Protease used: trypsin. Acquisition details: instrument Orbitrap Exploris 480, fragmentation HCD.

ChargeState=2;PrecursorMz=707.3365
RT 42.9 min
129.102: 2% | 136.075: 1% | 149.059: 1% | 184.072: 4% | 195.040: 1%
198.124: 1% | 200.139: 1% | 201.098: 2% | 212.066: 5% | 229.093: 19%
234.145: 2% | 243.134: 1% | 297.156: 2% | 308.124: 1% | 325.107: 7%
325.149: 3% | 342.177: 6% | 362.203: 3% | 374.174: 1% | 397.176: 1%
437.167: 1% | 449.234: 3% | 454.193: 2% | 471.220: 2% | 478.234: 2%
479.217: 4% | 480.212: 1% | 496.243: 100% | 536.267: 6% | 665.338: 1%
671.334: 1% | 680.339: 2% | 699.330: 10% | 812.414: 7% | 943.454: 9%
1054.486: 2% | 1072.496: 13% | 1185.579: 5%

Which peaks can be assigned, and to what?
- y1-H2O, 129.10
- immonium Y, 136.08
- a2, 201.10
- b2-NH3, 212.07
- b2, 229.09
- y2, 234.15
- int IE, 243.13
- b3-NH3, 325.15
- b3, 342.18
- y4, 362.20
- int IEM, 374.17
- y5, 449.23
- b4-NH3, 454.19
- b4, 471.22
- y6, 536.27
- y7, 699.33
- y8, 812.41
- y9, 943.45
- y10-H2O, 1054.49
- y10, 1072.50
- y11, 1185.58

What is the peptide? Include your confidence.
NNIEMLYSSGASK
Assignment confidence: 0.99

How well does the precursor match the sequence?
The computed m/z is 707.3376; the error is therefore -1.5 ppm.

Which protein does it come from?
Myrosinase-associated protein (HID58_020627, A0ABQ8CU55, Brassica napus), residues 206 to 218; number of other genes with the same peptide: 4.